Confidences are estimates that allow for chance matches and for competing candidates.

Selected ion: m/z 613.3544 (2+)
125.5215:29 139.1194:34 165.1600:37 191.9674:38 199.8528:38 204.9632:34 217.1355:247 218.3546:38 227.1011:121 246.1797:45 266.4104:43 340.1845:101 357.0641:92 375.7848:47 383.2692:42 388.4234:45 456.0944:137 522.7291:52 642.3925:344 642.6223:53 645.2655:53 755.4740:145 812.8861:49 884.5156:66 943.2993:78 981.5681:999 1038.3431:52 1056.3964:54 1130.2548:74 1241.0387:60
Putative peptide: MLPEIPLWVK
Assignment confidence: 99%
Alternatives: none
Elemental formula: C60H96N12O13S
Share of listed intensity explained: 64%
Cleavages seen: 5 of 9
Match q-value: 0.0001
Neutral mass: 1224.694 Da
Order not shown by the fragments: M1-L2, P6-W8, V9-K10
Fragment matches:
mz,ion
246.1797,y2
642.3925,y5
755.4740,y6
884.5156,y7
981.5681,y8
217.1355,a2
227.1011,internal PE
340.1845,internal LPE

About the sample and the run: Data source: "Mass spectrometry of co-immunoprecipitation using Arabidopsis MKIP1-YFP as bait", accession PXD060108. The sample analysed here came from Arabidopsis thaliana. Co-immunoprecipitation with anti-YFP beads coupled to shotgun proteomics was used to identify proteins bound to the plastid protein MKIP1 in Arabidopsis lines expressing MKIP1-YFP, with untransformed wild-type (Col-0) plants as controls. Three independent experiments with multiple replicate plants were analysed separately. Proteins were digested with trypsin. The experiment used Q Exactive as its mass spectrometer. The software merged each recognised isotope cluster into one peak at charge 1.